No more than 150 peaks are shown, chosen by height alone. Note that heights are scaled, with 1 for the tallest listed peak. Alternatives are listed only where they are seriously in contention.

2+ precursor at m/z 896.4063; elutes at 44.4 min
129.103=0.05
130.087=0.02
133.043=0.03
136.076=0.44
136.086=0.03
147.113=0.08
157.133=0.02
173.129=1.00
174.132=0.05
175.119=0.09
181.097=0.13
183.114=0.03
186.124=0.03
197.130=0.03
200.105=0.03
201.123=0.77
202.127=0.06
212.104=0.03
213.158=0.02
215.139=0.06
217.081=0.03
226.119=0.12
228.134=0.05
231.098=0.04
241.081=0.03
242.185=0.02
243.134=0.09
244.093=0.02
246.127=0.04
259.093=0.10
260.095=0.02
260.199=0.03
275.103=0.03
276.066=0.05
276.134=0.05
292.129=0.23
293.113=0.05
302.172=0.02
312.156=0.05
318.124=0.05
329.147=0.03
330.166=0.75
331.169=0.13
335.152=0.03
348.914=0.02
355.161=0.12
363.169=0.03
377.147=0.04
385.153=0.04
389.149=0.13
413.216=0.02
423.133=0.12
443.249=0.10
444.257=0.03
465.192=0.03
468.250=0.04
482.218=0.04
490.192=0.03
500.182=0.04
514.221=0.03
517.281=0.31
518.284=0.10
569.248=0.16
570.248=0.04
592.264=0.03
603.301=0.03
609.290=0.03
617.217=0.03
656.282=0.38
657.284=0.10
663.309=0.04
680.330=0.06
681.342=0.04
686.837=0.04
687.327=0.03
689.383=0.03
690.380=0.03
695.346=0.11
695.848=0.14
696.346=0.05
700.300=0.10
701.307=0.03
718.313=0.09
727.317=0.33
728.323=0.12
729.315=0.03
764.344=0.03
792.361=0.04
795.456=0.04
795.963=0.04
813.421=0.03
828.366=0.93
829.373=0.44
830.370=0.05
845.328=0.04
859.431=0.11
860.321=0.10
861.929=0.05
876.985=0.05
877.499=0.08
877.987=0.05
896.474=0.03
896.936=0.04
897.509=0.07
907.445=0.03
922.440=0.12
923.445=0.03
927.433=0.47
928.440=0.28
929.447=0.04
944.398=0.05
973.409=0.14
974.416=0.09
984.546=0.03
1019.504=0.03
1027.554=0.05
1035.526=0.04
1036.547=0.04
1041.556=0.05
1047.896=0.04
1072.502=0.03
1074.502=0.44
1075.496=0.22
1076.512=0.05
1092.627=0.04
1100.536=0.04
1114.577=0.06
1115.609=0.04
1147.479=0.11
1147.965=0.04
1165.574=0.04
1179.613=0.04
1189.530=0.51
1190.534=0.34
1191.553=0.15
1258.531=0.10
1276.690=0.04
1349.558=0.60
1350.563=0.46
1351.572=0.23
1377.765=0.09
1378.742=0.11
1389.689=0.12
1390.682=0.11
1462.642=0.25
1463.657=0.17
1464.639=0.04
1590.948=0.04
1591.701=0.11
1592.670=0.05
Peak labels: 133.043 -> Imm-C(cam); 173.129 -> a2+; 174.132 -> a2+ 13C; 175.119 -> y1+; 183.114 -> b2-H2O+; 201.123 -> b2+; 202.127 -> b2+ 13C; 215.139 -> int(LE-CO); 243.134 -> int(LE); 276.066 -> int(C[Carbamidomethyl]D); 302.172 -> a3+; 312.156 -> b3-H2O+; 318.124 -> y2-NH3+; 330.166 -> b3+; 331.169 -> b3+ 13C; 335.152 -> y2+; 389.149 -> int(LC[Carbamidomethyl]D); 423.133 -> int(C[Carbamidomethyl]DF); 443.249 -> b4+; 465.192 -> y3-NH3+; 482.218 -> y3+; 569.248 -> y4+; 570.248 -> y4+ 13C; 656.282 -> y5+; 657.284 -> y5+ 13C; 700.300 -> b6-H2O+; 701.307 -> b6-H2O+ 13C; 718.313 -> b6+; 727.317 -> y6+; 728.323 -> y6+ 13C; 828.366 -> y7+; 829.373 -> y7+ 13C; 830.370 -> y7+ 13C2; 927.433 -> y8+; 928.440 -> y8+ 13C; 929.447 -> y8+ 13C2; 1074.502 -> y9+; 1075.496 -> y9+ 13C; 1189.530 -> y10+; 1190.534 -> y10+ 13C; 1349.558 -> y11+; 1350.563 -> y11+ 13C; 1351.572 -> y11+ 13C2; 1462.642 -> y12+; 1463.657 -> y12+ 13C
Proposed peptide: SLELC[Carbamidomethyl]DFVTASSFC[Carbamidomethyl]R
Assignment confidence: secure
Other candidates: none close
Mods: carbamidomethylation on C5 and carbamidomethylation on C14; Molecular formula: C76H118N20O26S2; Calculated monoisotopic mass: 1790.7968 Da; Error: +0.7 ppm; Matched intensity: 62%; Cleavages seen: 13 of 14; Species: Homo sapiens

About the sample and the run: The biological material was derived from Homo sapiens. Sample conditions: run type: fraction series; strain: Hep3B; material: cells; health: hepatocellular carcinoma; method: Q Exactive, data-dependent LC-MS/MS; fraction: fraction 12. Note that fragmentation was by HCD.